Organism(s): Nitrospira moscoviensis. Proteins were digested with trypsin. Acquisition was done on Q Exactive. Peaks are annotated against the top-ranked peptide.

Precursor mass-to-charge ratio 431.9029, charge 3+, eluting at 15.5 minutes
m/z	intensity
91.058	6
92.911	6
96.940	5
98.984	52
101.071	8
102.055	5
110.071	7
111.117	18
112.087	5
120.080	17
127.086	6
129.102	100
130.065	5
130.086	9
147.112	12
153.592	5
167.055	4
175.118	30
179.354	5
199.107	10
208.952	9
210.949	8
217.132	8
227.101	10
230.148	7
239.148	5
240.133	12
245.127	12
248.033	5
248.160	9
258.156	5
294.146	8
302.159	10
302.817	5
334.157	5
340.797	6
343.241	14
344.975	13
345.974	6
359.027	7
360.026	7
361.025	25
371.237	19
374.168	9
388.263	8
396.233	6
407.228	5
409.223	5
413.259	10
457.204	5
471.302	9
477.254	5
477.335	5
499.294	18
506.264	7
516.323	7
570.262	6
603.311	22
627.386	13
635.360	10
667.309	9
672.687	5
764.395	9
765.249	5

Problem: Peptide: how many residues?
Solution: 10 residues in total.

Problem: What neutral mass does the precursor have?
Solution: 1292.687 Da = 3 × (m/z − 1.00728).

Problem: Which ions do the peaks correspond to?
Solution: 101.071 (Q immonium) | 102.055 (E immonium) | 112.087 (R-NH3 immonium) | 120.080 (F immonium) | 129.102 (y1-H2O) | 130.086 (y1-NH3) | 147.112 (y1) | 230.148 (y2-CH4SO) | 258.156 (b2) | 294.146 (y2) | 302.159 (y5-CH4SO++) | 334.157 (y5++) | 343.241 (a3) | 371.237 (b3) | 471.302 (a4) | 499.294 (b4) | 570.262 (y4) | 603.311 (y5-CH4SO) | 627.386 (b5) | 667.309 (y5)

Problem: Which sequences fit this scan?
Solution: RTLQKPFEM[Oxidation]K
Confidence: 99%

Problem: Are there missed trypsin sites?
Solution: Missed sites: 1, after R1.

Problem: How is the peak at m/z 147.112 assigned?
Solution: m/z 147.112: y1, the last residue (K), charge 1+.

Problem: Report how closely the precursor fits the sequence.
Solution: The calculated value is m/z 431.9043, and the resulting error is -3.3 ppm.